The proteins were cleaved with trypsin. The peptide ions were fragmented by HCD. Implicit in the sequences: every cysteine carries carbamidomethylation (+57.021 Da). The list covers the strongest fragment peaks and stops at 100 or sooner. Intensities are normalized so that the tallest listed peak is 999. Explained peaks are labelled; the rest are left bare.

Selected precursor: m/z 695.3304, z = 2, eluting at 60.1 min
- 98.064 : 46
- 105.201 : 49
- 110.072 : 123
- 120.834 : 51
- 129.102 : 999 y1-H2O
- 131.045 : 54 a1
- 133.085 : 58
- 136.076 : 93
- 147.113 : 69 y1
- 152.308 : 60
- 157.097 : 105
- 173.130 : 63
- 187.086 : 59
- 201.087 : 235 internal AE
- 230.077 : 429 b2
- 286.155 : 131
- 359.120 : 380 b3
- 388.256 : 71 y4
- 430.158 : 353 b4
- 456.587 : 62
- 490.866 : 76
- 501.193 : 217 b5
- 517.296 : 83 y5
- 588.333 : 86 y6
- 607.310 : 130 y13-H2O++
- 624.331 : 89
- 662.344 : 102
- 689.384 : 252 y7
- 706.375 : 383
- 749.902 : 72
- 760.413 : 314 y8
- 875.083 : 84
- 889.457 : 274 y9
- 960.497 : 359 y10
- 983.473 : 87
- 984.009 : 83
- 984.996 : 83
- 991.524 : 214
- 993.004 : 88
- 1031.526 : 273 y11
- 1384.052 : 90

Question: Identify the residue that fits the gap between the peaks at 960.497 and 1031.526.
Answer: The separation is 71.029, consistent with alanine (A) at residue mass 71.037.

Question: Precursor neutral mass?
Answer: 1388.646 Da, calculated as (m/z − 1.00728) × 2.

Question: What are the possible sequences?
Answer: (+43.01)-DAEAAEATAEGALK
Certainty: 99%
Next best: none found

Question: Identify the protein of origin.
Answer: Nuclear receptor corepressor 2 (NCOR2, Q9Y618), residues 879 to 892.